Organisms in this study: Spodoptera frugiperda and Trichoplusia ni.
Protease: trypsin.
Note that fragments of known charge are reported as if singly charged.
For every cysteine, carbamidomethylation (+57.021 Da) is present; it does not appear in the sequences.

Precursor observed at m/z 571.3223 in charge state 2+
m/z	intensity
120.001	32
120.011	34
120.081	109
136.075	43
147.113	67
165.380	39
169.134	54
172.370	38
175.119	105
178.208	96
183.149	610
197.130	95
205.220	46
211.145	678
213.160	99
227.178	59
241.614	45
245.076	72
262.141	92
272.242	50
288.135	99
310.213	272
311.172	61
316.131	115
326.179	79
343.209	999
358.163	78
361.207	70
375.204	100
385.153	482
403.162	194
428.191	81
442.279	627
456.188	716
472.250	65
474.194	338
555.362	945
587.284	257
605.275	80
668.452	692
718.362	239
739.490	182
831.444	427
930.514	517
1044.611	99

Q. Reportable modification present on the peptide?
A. Yes - cyclisation to pyroglutamate on the N-terminus.

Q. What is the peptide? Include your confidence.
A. (-17.03)-QGFSALLVPAR
Est. probability: 0.99

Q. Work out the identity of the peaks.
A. 120.081 = imm F, 169.134 = VP-CO internal, 175.119 = y1+, 197.130 = VP internal, 213.160 = LV internal, 227.178 = LL internal, 288.135 = a3+, 310.213 = LVP internal, 316.131 = b3+, 326.179 = y3-NH3+, 343.209 = y3+, 385.153 = b4-H2O+, 403.162 = b4+, 442.279 = y4+, 456.188 = b5-H2O+, 474.194 = b5+, 555.362 = y5+, 587.284 = b6+, 668.452 = y6+, 739.490 = y7+